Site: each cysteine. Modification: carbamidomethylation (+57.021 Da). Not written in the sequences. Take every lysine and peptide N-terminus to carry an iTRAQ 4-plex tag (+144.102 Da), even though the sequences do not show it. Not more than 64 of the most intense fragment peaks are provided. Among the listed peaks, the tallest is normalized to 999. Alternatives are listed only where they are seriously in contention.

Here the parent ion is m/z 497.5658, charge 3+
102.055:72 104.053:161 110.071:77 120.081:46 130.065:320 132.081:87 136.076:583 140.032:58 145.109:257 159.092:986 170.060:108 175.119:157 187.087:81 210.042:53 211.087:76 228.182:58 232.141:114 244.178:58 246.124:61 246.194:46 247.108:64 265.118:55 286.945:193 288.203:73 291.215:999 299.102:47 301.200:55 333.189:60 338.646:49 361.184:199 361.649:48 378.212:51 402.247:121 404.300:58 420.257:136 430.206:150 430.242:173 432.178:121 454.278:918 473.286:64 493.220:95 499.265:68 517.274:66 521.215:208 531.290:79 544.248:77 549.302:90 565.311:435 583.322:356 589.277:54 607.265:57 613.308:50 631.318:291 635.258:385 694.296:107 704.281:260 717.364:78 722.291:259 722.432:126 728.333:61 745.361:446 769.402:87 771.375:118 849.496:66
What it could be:
  SECNSWEYK - 99%
Modifications: only the fixed ones
Formula: C59[13C]6H95N15[15N]2O21S
Monoisotopic mass: 1489.6751 Da
Matched intensity: 58%
Backbone bonds with an ion: 8 of 8
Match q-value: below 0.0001
Order taken from the database: none
Peaks accounted for:
| m/z | ion |
|---|---|
| 291.215 | y1 |
| 454.278 | y2 |
| 583.322 | y3 |
| 769.402 | y4 |
| 232.141 | b1 |
| 361.184 | b2 |
| 521.215 | b3 |
| 635.258 | b4 |
| 722.291 | b5 |
| 565.311 | y3-H2O |
| 704.281 | b5-H2O |
| 333.189 | a2 |
| 493.220 | a3 |
| 607.265 | a4 |
| 694.296 | a5 |
| 102.055 | imm(E) |
| 136.076 | imm(Y) |
| 159.092 | imm(W) |
| 145.109 | cleaved tag |

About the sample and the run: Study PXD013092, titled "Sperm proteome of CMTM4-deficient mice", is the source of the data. This sample is of Mus musculus origin. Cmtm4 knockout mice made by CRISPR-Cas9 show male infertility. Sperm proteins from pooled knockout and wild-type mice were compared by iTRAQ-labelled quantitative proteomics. Conditions of this sample: material: sperm; itraq mix: Cmtm4 knockout and wild type. The enzyme used for digestion was trypsin. The experiment used Q Exactive as its mass spectrometer.